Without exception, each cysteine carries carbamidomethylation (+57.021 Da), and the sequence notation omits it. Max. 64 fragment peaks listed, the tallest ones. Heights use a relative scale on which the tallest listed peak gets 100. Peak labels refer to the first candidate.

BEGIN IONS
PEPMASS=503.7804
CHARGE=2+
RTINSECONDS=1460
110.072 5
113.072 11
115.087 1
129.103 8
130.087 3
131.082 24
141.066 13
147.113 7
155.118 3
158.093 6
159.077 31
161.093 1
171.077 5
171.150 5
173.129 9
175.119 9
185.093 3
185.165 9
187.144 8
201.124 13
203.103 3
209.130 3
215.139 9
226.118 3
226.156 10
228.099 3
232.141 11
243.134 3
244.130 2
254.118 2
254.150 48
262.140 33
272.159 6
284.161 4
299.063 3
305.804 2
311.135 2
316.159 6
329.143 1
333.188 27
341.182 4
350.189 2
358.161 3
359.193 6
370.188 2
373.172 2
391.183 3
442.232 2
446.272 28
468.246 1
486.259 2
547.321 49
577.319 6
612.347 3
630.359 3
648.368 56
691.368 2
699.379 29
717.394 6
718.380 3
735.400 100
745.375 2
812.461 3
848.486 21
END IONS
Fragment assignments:
ion	m/z
y1 +R	175.119
y2 +G	232.141
y3 +T	333.188
y4 +I	446.272
y5 +T	547.321
y6 +T	648.368
y7 +S	735.400
y8 +L	848.486
b2 +GT	159.077
b3 +L	272.159
b4 +S	359.193
y1-17	158.093
y3-17	316.159
y6-18	630.359
y7-18	717.394
y7-17	718.380
b2-18	141.066
b3-18	254.150
b4-18	341.182
b5-18	442.232
a2	131.082
LS-28 internal	173.129
TT-18 internal	185.093
TL-28 internal	187.144
LS internal	201.124
TT internal	203.103
TL internal	215.139
Candidate sequences: {"GTLSTTITGR": "secure"}
PTMs: none | Calculated monoisotopic mass: 1005.5455 Da | Bond coverage: 8 of 9 | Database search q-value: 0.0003 | Taxon: Homo sapiens | Neutral mass: 1005.546 Da | Stretches of unproven order: G1-T2

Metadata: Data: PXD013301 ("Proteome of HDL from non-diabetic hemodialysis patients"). This sample is of Homo sapiens origin. The sample: material: HDL from plasma; clinical group: hemodialysis, non-diabetic. The proteins were cleaved with trypsin. The data come from Q Exactive.